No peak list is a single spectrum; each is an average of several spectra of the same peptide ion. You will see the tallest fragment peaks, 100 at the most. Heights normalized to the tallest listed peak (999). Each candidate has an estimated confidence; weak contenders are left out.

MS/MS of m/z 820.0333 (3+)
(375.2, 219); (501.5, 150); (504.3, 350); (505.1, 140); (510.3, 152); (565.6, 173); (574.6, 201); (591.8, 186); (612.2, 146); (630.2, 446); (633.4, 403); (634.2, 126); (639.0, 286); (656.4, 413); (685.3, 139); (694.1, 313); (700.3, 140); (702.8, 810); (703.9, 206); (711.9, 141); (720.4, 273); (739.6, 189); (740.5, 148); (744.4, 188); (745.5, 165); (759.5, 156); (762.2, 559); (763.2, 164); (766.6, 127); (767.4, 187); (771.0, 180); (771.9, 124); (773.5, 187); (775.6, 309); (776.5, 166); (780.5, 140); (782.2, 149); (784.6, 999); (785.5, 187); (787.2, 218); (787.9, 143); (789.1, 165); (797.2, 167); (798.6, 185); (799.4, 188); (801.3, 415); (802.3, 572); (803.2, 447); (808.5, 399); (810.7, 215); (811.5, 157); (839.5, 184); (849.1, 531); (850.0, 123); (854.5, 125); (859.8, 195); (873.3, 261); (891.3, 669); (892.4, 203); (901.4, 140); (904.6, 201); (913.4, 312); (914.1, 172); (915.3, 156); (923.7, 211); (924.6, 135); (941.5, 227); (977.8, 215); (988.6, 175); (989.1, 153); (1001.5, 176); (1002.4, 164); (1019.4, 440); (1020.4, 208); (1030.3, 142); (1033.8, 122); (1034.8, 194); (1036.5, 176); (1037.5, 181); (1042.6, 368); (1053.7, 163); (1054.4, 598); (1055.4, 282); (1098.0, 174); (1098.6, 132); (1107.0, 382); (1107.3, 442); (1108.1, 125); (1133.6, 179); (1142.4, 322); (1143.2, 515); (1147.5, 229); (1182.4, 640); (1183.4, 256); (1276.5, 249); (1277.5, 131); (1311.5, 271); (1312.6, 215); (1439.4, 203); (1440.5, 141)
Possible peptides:
1. Q(pyro)LEEEKNSLQEQQEEEEEAR	very strong
Theoretical neutral mass: 2457.0779 Da
Share of listed intensity explained: 51%
Bond coverage: 16 of 19
Order not shown by the fragments: Q1-E4
Ions assigned: 375.2 [y3], 504.3 [y4], 505.1 [y4 iso1], 591.8 [b10^2], 612.2 [b5], 633.4 [y5], 639.0 [y10^2], 656.4 [b11^2], 702.8 [y11^2], 720.4 [b12^2], 759.5 [y12^2], 762.2 [y6], 763.2 [y6 iso1], 784.6 [b13^2], 849.1 [b14^2], 854.5 [b7], 859.8 [y14^2], 873.3 [y7-H2O], 891.3 [y7], 892.4 [y7 iso1], 913.4 [b15^2], 941.5 [b8], 977.8 [b16^2], 988.6 [y16^2], 1019.4 [y8], 1020.4 [y8 iso1], 1036.5 [b9-H2O], 1042.6 [b17^2], 1054.4 [b9], 1055.4 [b9 iso1], 1107.3 [b18^2], 1142.4 [b19^2], 1147.5 [y9], 1182.4 [b10], 1183.4 [b10 iso1], 1276.5 [y10], 1277.5 [y10 iso1], 1311.5 [b11], 1312.6 [b11 iso1]

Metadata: The sample was prepared from Rattus norvegicus. Fragment ions were generated by CID. Fragment masses are of low resolution, good to about 0.5 m/z.